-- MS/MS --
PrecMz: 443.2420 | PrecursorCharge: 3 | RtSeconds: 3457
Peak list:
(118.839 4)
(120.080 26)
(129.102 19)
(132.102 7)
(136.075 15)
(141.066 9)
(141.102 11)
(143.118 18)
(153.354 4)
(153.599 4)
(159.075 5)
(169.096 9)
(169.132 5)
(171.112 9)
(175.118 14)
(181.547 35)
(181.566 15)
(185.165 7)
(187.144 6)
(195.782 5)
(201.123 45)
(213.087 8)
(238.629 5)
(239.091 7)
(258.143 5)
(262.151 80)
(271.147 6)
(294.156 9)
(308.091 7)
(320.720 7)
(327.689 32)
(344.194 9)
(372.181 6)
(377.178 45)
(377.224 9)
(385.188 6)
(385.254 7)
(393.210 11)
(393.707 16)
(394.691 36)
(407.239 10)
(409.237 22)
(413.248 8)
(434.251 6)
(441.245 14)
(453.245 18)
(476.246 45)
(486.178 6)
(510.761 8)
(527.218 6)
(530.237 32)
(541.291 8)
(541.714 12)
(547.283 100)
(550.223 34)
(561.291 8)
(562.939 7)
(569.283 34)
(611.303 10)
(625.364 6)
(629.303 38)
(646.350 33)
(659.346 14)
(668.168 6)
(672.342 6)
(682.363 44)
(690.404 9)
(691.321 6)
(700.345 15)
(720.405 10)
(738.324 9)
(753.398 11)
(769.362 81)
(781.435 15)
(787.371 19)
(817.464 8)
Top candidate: FQHGVIVAVDSR
Chance of being right: 99%
Modified residues: none | Chemical formula: C59H94N18O17 | Monoisotopic mass: 1326.7044 Da | Precursor error: -0.2 ppm | Intensity explained: 36% | Bond coverage: 7 of 11 | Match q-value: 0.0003 | Taxon: Mus musculus | Order not fixed by the main ion series: F1-V5
Fragment assignments:
y1: 175.118
y2: 262.151
y3: 377.178
y4: 476.246
y4^2: 238.629
y5: 547.283
y6: 646.350
b5: 569.283
b6: 682.363
b7: 781.435
a5: 541.291
HGV internal: 294.156
HGVI internal: 407.239
immonium F: 120.080

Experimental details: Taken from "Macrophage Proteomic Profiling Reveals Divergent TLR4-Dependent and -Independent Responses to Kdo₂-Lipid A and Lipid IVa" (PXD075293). organism=Mus musculus. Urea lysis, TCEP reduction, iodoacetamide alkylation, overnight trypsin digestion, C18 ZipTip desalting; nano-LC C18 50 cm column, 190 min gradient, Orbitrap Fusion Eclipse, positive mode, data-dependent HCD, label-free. Peptides were generated by digestion with trypsin. Tandem mass spectra were obtained by HCD.